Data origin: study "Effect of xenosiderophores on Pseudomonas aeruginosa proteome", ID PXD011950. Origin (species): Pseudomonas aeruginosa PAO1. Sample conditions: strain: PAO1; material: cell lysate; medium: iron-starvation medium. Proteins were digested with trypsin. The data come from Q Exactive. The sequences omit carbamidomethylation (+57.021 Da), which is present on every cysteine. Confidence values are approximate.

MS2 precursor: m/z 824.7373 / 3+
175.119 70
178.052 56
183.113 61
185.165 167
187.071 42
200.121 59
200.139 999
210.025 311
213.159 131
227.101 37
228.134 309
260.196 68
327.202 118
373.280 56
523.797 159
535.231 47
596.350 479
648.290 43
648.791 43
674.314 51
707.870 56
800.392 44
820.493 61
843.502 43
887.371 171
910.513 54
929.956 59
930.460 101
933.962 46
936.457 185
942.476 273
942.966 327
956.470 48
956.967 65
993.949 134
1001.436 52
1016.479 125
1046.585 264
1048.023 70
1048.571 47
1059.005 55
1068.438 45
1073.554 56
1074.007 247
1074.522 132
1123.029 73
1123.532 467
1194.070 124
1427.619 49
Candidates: {"NIVDGDHRMEAGMPESFNVLIK": 0.90}
Mods: none
Molecular formula: C106H170N30O34S2
Monoisotopic mass: 2471.1937 Da
Precursor error: -1.5 ppm
Share of listed intensity explained: 35%
Backbone bonds with an ion: 8 of 21
From protein: DNA-directed RNA polymerase subunit beta (rpoB, Q51561)
Location: 1322-1343
Protein's organism: Pseudomonas aeruginosa
Precursor neutral mass: 2471.190 Da
Order not shown by the fragments: N1-I2, D4-D6, H7-G12, P14-E15, S16-V19, I21-K22
Fragment matches: {"a2": 200.139, "b2": 228.134, "y2": 260.196, "b3": 327.202, "y3": 373.280, "y9 2+": 523.797, "b12 2+": 648.290, "b12 2+ M+1": 648.791, "internal PESFNV": 674.314, "y7": 820.493, "y16 2+": 929.956, "y16 2+ M+1": 930.460, "y9": 1046.585, "y20 2+": 1123.029}